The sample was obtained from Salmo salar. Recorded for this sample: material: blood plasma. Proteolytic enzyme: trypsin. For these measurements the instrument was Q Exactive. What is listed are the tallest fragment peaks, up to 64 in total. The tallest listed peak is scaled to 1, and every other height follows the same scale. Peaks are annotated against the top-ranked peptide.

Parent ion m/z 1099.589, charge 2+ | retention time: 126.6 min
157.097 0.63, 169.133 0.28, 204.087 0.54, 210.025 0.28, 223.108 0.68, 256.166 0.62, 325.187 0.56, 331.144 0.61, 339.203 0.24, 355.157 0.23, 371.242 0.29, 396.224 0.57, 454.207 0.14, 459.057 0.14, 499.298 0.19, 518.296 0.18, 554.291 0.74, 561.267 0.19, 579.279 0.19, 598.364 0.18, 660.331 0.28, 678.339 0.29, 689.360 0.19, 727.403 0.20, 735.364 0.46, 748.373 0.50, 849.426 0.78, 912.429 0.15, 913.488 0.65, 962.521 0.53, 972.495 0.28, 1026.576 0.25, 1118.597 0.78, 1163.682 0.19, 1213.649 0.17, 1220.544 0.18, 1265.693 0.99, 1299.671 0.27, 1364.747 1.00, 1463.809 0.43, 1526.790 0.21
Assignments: y12 (1364.75); y11 (1265.69); y7 (849.43); y10 (1118.60); b6-18 (554.29); b1 (157.10); b2 (256.17); b4-18 (396.22); y8 (962.52); y6 (748.37); b7 (735.36); y13 (1463.81); b3-18 (339.20); y4 (518.30)
Proposed peptide: [+43.0058]-IVTGTGYVVFGVITTENEKK (prob. 90%)
PTMs: carbamylation on the N-terminus
Formula: C99H160N24O32
Calculated mass: 2197.1630 Da
Explained intensity: 52%
Cleavages seen: 10 of 19
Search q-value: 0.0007
Organism: Salmo salar
Measured neutral mass: 2197.163 Da
Order not shown by the fragments: T3-Y7, G11-V12, T15-E16, N17-K20